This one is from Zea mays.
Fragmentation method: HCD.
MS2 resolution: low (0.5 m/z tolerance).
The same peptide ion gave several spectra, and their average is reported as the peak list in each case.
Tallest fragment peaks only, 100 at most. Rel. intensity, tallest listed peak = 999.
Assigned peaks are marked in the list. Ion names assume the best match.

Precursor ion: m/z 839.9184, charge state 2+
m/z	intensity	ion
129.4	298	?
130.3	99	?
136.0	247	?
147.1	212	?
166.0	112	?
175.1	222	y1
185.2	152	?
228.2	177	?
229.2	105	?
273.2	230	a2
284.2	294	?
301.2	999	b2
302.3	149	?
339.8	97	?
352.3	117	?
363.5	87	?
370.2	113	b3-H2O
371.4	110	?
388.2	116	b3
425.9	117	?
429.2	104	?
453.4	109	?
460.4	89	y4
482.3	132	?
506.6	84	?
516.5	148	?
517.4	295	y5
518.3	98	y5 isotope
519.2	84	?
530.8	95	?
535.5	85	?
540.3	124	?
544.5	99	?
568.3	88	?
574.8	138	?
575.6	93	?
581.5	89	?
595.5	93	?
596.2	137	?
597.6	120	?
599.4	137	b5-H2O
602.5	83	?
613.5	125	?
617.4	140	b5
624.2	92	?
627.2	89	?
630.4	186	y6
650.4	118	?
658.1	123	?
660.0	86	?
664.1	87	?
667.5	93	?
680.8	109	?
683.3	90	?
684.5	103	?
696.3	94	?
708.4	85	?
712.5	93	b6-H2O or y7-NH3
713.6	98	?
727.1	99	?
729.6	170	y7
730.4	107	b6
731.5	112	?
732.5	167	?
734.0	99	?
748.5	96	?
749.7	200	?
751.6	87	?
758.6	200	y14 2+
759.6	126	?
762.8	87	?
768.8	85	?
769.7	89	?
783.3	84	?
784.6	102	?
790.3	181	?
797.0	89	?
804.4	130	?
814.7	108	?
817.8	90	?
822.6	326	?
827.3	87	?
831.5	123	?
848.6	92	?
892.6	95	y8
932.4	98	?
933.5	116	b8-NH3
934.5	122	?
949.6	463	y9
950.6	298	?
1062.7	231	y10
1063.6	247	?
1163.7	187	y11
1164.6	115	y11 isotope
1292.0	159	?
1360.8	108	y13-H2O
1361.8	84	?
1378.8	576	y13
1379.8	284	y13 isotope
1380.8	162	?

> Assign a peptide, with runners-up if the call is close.
YHSQTLGYVIGGNNR
Reliability: confident, 99%

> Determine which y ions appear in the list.
y1, y4, y5, y6, y7, y8, y9, y10, y11, y13 and y14.

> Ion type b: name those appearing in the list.
b2, b3, b5 and b6.

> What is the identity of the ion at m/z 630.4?
m/z 630.4 represents y6, namely the last 6 residues (IGGNNR), charge 1+.

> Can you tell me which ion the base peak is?
m/z 301.2 corresponds to b2, i.e. the first 2 residues (YH), charge 1+.